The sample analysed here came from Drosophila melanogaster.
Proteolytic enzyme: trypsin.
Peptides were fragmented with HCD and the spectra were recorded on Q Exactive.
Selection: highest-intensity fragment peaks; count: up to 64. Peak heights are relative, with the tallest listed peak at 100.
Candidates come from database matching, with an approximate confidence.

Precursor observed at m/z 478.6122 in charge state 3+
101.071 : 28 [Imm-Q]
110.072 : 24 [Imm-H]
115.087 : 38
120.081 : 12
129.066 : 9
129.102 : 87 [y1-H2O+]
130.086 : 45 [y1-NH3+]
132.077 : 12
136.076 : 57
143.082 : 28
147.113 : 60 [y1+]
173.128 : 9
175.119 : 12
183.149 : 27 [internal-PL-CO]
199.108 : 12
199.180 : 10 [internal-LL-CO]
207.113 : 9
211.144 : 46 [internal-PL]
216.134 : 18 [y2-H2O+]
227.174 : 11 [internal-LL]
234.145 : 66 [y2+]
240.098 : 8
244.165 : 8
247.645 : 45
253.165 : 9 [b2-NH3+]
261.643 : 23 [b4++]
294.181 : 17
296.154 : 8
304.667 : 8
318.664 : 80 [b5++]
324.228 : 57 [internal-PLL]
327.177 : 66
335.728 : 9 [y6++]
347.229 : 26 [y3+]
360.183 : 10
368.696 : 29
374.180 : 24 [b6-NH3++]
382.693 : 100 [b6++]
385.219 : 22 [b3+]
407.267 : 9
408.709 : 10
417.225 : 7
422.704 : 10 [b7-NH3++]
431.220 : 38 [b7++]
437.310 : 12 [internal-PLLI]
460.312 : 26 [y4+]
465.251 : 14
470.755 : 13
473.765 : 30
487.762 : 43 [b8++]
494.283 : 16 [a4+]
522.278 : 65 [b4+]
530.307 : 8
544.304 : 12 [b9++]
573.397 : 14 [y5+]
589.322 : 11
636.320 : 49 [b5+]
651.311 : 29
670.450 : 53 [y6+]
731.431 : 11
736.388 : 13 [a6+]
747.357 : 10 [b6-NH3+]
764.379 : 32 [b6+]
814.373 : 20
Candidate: IRDHNQPLLISK, 99%
Chemical formula: C63H108N20O18
Theoretical neutral mass: 1432.8150 Da
Mass error: -0.2 ppm
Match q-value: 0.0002
From protein: Protein piwi (piwi, Q9VKM1)
Position in protein: 336-347
Observed mass: 1432.815 Da